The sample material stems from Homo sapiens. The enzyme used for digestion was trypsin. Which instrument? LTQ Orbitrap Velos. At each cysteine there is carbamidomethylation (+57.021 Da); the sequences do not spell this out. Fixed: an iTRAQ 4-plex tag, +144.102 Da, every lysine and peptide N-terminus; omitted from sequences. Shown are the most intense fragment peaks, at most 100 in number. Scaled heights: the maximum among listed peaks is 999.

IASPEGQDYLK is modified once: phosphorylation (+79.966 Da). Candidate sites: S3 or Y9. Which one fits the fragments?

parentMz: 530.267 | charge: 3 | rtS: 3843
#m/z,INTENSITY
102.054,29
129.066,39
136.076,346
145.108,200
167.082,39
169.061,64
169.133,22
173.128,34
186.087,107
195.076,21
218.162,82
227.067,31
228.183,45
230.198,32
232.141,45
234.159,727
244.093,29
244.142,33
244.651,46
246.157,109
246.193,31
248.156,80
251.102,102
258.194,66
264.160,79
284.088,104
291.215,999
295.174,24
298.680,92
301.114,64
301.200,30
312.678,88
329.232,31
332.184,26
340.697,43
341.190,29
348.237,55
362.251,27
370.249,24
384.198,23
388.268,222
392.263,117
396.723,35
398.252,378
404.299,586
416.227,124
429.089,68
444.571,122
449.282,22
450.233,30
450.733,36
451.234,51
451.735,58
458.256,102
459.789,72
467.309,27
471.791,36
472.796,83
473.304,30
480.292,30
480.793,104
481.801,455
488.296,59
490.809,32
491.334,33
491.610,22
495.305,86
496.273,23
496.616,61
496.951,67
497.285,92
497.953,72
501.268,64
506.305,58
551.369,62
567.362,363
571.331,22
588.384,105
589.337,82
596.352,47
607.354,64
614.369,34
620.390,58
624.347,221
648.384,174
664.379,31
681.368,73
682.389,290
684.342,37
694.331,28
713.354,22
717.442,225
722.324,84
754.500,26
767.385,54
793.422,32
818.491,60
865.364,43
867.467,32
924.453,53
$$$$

y3 at 567.362, y4 at 682.389 and b5 at 722.324: consistent with S3, not with Y9. The site is S3, that is, IAS(+79.97)PEGQDYLK.

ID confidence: 0.99
Peak identities: y1 = 291.22 | y2 = 404.30 | y3 = 567.36 | y4 = 682.39 | y6 = 867.47 | b1 = 258.19 | b2 = 329.23 | b5 = 722.32 | y4-H2O = 664.38 | y5-NH3 = 793.42 | y5-H2O^2 = 396.72 | b3-H3PO4 = 398.25 | b4-H3PO4 = 495.31 | b5-H3PO4 = 624.35 | b6-H3PO4 = 681.37 | b8-H3PO4 = 924.45 | a1 = 230.20 | a5 = 694.33 | int(GQD) = 301.11 | imm. E = 102.05 | imm. Y = 136.08 | tag ion = 145.11